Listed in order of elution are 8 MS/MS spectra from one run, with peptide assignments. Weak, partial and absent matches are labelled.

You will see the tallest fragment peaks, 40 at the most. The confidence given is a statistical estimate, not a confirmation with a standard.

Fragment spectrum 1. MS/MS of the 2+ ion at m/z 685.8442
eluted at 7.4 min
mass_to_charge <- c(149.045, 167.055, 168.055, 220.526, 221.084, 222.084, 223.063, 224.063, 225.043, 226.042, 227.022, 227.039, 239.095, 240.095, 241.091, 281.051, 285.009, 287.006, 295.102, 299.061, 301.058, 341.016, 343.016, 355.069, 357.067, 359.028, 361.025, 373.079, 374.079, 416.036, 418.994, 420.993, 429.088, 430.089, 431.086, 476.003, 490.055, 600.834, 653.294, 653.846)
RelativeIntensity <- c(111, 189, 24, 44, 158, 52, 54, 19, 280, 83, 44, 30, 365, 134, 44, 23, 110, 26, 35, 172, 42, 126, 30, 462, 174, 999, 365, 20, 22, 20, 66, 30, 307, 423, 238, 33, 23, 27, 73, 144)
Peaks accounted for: no assignments
Ranking: unidentified

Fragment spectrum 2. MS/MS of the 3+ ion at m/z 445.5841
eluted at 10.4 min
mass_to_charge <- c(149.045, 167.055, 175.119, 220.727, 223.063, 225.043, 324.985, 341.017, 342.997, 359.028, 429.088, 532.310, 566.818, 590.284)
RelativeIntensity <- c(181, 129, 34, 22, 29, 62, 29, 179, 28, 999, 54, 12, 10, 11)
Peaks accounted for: 175.119 is y1, 590.284 is y6, 532.310 is b2-NH3
Ranking:
* [TMT6plex]-YRPVGAASER [uncertain]

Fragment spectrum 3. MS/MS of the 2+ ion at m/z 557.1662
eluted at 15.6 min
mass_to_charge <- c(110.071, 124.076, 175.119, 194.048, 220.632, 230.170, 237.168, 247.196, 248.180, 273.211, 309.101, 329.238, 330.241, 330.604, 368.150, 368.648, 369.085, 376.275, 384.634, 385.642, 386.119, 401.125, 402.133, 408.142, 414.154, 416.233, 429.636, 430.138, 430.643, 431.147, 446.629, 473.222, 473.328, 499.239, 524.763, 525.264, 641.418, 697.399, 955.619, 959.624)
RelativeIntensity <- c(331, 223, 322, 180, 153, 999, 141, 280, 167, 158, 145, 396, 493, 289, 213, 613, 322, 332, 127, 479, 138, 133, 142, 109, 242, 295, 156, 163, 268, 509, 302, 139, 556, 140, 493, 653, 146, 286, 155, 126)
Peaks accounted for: no assignments
Ranking: unassigned

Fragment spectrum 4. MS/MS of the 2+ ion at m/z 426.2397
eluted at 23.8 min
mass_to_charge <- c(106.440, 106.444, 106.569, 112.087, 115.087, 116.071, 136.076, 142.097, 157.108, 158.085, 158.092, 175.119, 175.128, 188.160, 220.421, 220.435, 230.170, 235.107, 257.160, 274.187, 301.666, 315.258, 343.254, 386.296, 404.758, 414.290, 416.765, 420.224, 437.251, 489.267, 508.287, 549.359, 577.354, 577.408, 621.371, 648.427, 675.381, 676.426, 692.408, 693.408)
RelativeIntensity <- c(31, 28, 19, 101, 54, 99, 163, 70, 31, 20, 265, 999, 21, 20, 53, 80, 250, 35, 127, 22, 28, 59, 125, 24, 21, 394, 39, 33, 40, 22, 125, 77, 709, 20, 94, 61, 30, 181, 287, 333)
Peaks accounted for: no assignments
Ranking: none found

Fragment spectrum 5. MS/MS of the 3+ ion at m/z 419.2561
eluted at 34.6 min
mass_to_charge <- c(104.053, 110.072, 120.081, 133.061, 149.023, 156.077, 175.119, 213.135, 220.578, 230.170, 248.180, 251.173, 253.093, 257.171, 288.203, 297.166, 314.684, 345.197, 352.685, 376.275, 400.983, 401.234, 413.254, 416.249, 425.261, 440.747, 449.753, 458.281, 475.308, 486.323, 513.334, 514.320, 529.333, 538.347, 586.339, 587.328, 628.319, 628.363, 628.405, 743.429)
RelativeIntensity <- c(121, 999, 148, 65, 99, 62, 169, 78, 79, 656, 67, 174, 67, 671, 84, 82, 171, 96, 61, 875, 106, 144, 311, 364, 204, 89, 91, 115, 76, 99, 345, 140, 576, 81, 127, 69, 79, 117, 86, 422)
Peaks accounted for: no assignments
Ranking: no reliable match

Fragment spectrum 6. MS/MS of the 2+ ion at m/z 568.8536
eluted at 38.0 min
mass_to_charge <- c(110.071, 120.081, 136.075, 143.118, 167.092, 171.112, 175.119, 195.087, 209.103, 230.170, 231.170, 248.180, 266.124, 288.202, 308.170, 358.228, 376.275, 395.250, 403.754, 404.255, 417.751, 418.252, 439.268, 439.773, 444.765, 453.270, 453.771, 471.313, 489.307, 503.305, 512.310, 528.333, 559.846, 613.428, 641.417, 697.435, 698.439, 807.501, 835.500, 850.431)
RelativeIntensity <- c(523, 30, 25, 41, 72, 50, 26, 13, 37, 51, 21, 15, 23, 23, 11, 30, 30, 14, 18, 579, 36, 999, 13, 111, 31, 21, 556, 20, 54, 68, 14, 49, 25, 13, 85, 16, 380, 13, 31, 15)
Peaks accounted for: no assignments
Ranking: no peptide assigned

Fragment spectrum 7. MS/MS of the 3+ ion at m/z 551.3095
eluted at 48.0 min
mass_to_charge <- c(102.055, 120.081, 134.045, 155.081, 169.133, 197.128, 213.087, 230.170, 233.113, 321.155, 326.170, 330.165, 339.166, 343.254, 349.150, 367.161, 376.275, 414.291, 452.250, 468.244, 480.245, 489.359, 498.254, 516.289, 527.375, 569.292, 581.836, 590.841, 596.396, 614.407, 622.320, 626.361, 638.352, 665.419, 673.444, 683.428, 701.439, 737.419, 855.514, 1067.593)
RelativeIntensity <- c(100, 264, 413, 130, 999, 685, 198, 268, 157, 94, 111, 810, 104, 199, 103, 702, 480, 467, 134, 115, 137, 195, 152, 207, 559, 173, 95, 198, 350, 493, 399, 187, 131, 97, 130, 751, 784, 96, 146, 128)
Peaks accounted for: no assignments
Ranking: none found

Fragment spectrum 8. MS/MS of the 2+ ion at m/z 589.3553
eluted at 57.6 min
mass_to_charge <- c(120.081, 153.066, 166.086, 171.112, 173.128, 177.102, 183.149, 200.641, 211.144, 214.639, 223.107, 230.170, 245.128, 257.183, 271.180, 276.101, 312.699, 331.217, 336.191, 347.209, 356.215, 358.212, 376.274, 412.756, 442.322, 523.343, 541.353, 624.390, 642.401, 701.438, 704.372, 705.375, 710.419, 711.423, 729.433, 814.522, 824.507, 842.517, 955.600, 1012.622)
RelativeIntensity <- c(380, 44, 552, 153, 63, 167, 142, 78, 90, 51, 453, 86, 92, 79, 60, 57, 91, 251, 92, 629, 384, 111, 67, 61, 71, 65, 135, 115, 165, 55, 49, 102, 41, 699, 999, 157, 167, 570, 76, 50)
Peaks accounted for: no assignments
Ranking: no confident match

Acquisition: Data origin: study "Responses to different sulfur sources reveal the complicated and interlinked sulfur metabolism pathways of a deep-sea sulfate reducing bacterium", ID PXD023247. The sample material stems from Oceanidesulfovibrio marinus. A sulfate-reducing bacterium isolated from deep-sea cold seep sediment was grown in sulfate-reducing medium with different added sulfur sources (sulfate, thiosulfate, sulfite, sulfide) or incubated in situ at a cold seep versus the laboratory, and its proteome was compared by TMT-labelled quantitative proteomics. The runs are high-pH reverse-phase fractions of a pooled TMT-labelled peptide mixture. Experimental condition: run type: fraction series; strain: CS1; material: cells. The digesting enzyme was trypsin. The fragmentation method was HCD, and the measurements were made on Q Exactive Plus.